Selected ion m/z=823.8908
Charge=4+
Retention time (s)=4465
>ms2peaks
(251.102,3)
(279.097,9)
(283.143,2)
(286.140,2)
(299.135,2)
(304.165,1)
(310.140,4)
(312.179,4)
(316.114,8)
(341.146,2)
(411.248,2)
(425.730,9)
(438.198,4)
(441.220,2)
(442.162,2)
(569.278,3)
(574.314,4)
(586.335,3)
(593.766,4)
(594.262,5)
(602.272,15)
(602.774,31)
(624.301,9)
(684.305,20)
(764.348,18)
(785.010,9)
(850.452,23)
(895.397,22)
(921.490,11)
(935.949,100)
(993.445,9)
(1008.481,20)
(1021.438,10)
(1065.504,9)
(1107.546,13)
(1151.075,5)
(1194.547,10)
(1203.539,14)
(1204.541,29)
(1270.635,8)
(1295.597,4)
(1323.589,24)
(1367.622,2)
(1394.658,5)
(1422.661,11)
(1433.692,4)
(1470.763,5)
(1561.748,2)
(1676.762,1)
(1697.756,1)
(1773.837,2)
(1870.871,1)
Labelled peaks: y2 304.165 | y3 441.220 | y4 569.278 | y7 850.452 | y7 2+ 425.730 | y8 921.490 | y10 1270.635 | y11 1433.692 | y12 1561.748 | y14 1773.837 | y15 1870.871 | y15 2+ 935.949 | y15 3+ 624.301 | b6 764.348 | b7 895.397 | b8 1008.481 | b9 1065.504 | b10 1194.547 | b11 1323.589 | b12 1422.661 | a11 1295.597 | a12 1394.658 | int SY 251.102 | int PPD 310.140 | int GEE 316.114 | int PDQ 341.146 | int PPDQ 438.198
Suggested sequence: LRSYEDMIGEEVPPDQYYWAPLAQHER
Confidence in the match: 0.99
Modifications: none
Chemical formula: C148H214N38O46S
Intensity explained: 61%
Backbone bonds with an ion: 16 of 26
Precursor neutral mass: 3291.534 Da

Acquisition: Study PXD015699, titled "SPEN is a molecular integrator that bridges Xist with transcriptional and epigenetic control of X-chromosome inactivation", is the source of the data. Source species: Mus musculus. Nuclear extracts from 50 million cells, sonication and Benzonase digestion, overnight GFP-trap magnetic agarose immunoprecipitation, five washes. The sample was digested using trypsin. Instrument = Q Exactive HF-X; fragmentation = HCD.